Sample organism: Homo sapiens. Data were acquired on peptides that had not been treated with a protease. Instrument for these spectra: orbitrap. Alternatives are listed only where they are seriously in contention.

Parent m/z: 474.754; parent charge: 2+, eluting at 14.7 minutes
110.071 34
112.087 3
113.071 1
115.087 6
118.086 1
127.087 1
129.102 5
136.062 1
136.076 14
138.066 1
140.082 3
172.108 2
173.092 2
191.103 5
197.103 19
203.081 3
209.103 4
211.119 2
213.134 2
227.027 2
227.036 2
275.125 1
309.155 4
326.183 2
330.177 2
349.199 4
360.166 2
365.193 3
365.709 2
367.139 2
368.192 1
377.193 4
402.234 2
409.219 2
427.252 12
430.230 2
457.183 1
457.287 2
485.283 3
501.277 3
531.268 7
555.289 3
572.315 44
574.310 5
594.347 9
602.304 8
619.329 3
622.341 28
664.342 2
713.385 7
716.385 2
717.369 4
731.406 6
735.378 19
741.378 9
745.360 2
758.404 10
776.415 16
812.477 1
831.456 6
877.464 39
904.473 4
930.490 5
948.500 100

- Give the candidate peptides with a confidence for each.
  GRYPGARTA, probability 0.99

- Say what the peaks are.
  948.500 is parent, 572.315 is y6, 735.378 is y7, 197.103 is b2-NH3, 136.076 is imm. Y, 758.404 is b7, 741.378 is b7-NH3, 602.304 is b6, 531.268 is b5, 191.103 is y2, 574.310 is a6, 377.193 is b3, 349.199 is a3, 717.369 is y7-H2O, 112.087 is imm. R-NH3, 555.289 is y6-NH3, 360.166 is b3-NH3, 330.177 is y3-NH3, 430.230 is b8++, 173.092 is y2-H2O, 368.192 is y7++